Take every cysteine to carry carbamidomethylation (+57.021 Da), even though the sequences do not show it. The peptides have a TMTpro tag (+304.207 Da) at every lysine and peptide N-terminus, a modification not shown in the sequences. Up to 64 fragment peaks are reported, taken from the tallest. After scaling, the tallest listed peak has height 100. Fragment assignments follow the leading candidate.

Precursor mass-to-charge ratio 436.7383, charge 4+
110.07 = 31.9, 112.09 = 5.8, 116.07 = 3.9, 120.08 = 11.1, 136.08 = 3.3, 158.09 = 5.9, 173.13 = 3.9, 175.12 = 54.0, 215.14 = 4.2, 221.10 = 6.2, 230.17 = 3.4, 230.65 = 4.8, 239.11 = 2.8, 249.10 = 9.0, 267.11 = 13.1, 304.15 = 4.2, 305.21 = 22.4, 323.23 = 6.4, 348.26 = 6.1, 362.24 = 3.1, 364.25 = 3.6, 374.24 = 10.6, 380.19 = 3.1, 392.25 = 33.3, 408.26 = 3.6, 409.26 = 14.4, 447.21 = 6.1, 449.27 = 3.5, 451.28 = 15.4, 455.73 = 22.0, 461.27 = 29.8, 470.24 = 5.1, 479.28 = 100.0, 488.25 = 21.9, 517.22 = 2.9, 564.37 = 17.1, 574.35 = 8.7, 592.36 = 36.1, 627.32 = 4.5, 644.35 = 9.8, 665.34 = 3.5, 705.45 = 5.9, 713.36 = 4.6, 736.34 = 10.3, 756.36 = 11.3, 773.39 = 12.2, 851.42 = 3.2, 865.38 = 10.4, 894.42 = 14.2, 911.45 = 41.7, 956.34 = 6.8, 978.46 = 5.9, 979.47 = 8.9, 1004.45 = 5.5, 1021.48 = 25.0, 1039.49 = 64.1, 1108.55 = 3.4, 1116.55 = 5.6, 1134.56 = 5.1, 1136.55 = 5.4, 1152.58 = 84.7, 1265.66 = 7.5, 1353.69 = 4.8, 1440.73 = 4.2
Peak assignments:
| m/z | ion |
|---|---|
| 175.12 | y1 +R |
| 488.25 | y4 +PTD |
| 644.35 | y5 +R |
| 773.39 | y6 +E |
| 455.73 | y7(2+) +H |
| 304.15 | y7(3+) |
| 1039.49 | y8 +E |
| 1152.58 | y9 +L |
| 1265.66 | y10 +I |
| 392.25 | b1 +S |
| 479.28 | b2 +S |
| 592.36 | b3 +I |
| 705.45 | b4 +L |
| 158.09 | y1-NH3 |
| 470.24 | y4-H2O |
| 627.32 | y5-NH3 |
| 756.36 | y6-NH3 |
| 447.21 | y7-NH3(2+) |
| 1021.48 | y8-H2O |
| 1134.56 | y9-H2O |
| 461.27 | b2-H2O |
| 574.35 | b3-H2O |
| 364.25 | a1 |
| 451.28 | a2 |
| 564.37 | a3 |
| 239.11 | internal EH-CO |
| 249.10 | internal EH-H2O |
| 267.11 | internal EH |
| 380.19 | internal LEH |
| 110.07 | immonium H |
| 112.09 | immonium R-NH3 |
| 305.21 | whole tag |
Leading candidate: SSILEHERPTDR
Assignment confidence: 0.99
Alternatives: n/a
Modified residues: only the fixed ones; Matched intensity: 75%; Organism: Python bivittatus; Residues whose order the peaks leave open: P9-D11

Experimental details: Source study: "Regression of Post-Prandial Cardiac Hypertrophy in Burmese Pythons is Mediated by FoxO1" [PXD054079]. Derived from Python bivittatus. Digest: trypsin. Which instrument? Q Exactive HF-X. Fragments with a clear isotope pattern were recalculated as singly charged ions.